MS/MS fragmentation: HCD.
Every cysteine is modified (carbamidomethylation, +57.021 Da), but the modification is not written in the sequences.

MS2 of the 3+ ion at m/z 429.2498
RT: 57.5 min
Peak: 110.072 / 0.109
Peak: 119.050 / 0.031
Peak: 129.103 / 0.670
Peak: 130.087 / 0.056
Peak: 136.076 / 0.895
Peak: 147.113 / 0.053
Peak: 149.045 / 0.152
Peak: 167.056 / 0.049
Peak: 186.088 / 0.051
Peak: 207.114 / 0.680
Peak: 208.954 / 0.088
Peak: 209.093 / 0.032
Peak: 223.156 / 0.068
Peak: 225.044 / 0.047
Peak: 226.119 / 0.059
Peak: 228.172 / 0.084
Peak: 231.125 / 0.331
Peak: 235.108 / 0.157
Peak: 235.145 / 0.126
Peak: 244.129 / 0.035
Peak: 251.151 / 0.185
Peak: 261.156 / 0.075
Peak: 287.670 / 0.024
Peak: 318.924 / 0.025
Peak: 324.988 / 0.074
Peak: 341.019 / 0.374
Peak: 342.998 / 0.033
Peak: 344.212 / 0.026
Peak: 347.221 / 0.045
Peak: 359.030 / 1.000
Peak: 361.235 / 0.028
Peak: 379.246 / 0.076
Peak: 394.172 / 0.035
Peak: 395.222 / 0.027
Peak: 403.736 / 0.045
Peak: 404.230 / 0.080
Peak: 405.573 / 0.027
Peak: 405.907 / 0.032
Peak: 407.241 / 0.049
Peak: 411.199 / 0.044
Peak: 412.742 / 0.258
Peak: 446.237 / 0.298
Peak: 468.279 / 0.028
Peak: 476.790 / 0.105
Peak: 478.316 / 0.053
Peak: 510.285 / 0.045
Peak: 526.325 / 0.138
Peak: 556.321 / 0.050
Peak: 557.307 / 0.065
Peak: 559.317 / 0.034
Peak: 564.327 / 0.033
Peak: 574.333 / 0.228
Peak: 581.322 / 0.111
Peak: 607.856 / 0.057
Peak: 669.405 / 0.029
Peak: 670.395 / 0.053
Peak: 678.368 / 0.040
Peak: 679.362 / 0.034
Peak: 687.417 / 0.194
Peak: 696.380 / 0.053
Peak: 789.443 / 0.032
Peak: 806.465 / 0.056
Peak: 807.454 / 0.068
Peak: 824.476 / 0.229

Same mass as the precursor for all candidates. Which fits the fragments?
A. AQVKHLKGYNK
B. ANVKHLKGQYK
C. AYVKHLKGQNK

AYVKHLKGQNK, listed as C. Matched fragment ions of the b and y series: 4 for A, 3 for B and 13 for C.

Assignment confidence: 99%
Peak identities:
m/z 110.072: imm. H
m/z 129.103: y1-H2O
m/z 130.087: y1-NH3
m/z 136.076: imm. Y
m/z 147.113: y1
m/z 186.088: internal-GQ
m/z 207.114: a2
m/z 223.156: internal-HL-CO
m/z 228.172: internal-VK
m/z 235.108: b2
m/z 244.129: y2-NH3
m/z 251.151: internal-HL
m/z 261.156: y2
m/z 287.670: y5++
m/z 344.212: y6++
m/z 379.246: internal-KHL
m/z 404.230: y7-NH3++
m/z 405.573: y10+++
m/z 405.907: y10+++ iso1
m/z 412.742: y7++
m/z 446.237: y4
m/z 468.279: y8-NH3++
m/z 476.790: y8++
m/z 478.316: internal-VKHL
m/z 526.325: y9++
m/z 557.307: y5-NH3
m/z 574.333: y5
m/z 581.322: b5-H2O
m/z 607.856: y10++
m/z 670.395: y6-NH3
m/z 687.417: y6
m/z 807.454: y7-NH3
m/z 824.476: y7